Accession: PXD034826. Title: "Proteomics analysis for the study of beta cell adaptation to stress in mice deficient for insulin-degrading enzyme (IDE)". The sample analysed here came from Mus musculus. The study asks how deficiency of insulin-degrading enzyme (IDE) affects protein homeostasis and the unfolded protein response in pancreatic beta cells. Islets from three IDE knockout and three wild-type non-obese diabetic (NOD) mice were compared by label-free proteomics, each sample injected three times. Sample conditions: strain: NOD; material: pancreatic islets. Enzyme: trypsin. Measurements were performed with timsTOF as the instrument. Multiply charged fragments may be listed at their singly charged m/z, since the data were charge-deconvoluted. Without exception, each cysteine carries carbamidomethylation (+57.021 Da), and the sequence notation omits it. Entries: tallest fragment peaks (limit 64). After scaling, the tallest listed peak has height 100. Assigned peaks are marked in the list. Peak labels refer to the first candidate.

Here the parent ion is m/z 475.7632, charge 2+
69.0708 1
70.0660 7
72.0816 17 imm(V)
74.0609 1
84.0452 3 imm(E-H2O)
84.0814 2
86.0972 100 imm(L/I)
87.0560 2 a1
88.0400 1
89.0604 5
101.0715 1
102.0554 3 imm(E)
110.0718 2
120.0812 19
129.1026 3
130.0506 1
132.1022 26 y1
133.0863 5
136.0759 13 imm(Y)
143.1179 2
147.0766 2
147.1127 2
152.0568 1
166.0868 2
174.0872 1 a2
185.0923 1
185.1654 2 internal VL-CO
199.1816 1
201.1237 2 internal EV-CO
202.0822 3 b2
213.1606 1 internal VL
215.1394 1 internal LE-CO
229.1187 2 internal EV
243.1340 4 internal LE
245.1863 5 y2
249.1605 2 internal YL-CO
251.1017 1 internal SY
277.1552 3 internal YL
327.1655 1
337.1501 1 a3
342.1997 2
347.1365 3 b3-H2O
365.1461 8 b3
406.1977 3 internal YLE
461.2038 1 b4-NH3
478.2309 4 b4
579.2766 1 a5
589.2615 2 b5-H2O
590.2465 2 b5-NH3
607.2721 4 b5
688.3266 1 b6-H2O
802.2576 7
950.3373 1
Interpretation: NSYLEVLL
Reliability: 0.99
PTMs: none; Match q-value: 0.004; Protein: Protein disulfide-isomerase A6 (Pdia6, Q922R8); Protein positions: 314-321; Measured neutral mass: 949.512 Da; Order not fixed by the main ion series: N1-S2